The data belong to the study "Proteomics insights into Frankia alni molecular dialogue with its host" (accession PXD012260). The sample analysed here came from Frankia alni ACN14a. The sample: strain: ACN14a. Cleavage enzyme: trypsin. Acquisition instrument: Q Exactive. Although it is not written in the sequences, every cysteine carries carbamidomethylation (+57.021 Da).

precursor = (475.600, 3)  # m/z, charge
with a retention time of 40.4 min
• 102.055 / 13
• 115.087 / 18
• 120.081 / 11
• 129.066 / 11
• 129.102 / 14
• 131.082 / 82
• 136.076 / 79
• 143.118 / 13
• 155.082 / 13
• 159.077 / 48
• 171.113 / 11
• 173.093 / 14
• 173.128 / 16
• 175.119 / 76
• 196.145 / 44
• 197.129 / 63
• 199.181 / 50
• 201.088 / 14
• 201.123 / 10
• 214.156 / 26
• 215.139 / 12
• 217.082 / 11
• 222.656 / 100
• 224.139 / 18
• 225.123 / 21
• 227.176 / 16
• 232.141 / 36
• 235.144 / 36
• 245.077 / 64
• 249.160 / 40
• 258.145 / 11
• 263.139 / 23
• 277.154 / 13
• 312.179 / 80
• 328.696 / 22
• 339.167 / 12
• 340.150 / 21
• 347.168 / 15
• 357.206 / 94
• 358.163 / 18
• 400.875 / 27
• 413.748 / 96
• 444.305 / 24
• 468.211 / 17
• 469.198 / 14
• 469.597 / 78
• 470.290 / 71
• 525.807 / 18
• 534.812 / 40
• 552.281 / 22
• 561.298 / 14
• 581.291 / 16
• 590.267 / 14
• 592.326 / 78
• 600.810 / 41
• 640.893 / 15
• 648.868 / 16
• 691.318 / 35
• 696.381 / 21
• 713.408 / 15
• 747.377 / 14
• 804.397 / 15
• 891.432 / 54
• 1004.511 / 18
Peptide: QLDEILGPDIRR
ID confidence: 0.99
Not ruled out: none
Modifications: none
Elemental formula: C61H105N19O20
Theoretical neutral mass: 1423.7783 Da
Intensity explained: 53%
Bonds covered: 9 of 11
From protein: Peptidase (FRAAL2825, Q0RLY4)
Protein positions: 324-335
Species: Frankia alni
Observed mass: 1423.778 Da
Annotation: E immonium = 102.055 | int LG-CO = 143.118 | int GP = 155.082 | int LG = 171.113 | y1 = 175.119 | int IL-CO = 199.181 | a2 = 214.156 | int DE-CO = 217.082 | y3++ = 222.656 | b2-H2O = 224.139 | b2-NH3 = 225.123 | int IL = 227.176 | int DE = 245.077 | y5++ = 328.696 | b3-H2O = 339.167 | b3-NH3 = 340.150 | y6++ = 357.206 | int LDE = 358.163 | y7++ = 413.748 | y3 = 444.305 | b4-H2O = 468.211 | b4-NH3 = 469.198 | precursor-H2O+++ = 469.597 | y8++ = 470.290 | y9-H2O++ = 525.807 | y9++ = 534.812 | b5-H2O = 581.291 | y10++ = 592.326 | y11++ = 648.868 | y6-NH3 = 696.381 | y6 = 713.408
Looks chimeric with: SAVYLSLTYDHR/3 at m/z 475.58, with b2 = 159.077 | b3 = 258.145 | y2 = 312.179 | y4 = 590.267 | y5 = 691.318 | y6 = 804.397 | y7 = 891.432 | y8 = 1004.511